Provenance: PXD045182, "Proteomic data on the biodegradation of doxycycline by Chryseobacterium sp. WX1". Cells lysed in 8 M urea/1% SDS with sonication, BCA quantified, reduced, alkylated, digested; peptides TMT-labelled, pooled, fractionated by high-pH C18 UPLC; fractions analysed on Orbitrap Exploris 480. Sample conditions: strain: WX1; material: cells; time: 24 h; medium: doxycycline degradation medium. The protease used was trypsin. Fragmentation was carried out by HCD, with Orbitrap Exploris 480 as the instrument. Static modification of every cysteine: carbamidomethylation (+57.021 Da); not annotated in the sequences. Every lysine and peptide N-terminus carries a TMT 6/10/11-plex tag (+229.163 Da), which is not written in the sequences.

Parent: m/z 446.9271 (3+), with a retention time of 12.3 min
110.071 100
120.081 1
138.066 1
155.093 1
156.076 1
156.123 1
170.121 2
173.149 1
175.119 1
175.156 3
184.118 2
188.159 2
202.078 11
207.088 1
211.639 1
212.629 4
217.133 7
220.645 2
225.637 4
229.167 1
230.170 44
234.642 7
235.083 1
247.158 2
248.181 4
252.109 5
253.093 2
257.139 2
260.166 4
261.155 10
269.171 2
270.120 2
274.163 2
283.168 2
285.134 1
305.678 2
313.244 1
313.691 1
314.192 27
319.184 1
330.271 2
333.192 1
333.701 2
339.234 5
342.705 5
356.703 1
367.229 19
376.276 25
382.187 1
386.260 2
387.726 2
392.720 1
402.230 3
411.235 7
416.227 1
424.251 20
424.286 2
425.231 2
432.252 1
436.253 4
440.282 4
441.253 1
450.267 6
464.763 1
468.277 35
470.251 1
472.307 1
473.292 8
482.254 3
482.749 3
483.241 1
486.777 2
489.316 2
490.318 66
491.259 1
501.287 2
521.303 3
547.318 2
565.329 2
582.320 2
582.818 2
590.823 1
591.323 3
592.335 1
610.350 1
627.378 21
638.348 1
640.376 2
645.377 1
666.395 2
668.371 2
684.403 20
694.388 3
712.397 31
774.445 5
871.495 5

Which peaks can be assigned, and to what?
y1 376.276, y2 490.318, y3 627.378, y3 2+ 314.192, y4 774.445, y4 2+ 387.726, y5 871.495, y5 2+ 436.253, y6 2+ 486.777, b1 367.229, b1 2+ 184.118, b2 468.277, b2 2+ 234.642, b3 565.329, b3 2+ 283.168, b4 712.397, b4 2+ 356.703, b5 2+ 425.231, b6 2+ 482.254, y2-H2O 472.307, y2-NH3 473.292, y3-NH3 610.350, y3-NH3 2+ 305.678, b2-H2O 450.267, b2-H2O 2+ 225.637, b3-H2O 547.318, b3-H2O 2+ 274.163, b4-H2O 694.388, b5-H2O 2+ 416.227, a1 339.234, a2 440.282, a4 684.403, p-NH3 3+ 441.253, int(HN) 252.109, int(FH-CO) 257.139, int(FH) 285.134, int(PFH) 382.187, immonium H 110.071, immonium F 120.081, whole tag 230.170

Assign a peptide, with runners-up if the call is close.
HTPFHNK (prob. 99%)

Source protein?
Elongation factor Tu (tuf, A0A1Z3W546, Chryseobacterium indologenes), residues 329 to 335; the same sequence is also encoded elsewhere (other genes: 1).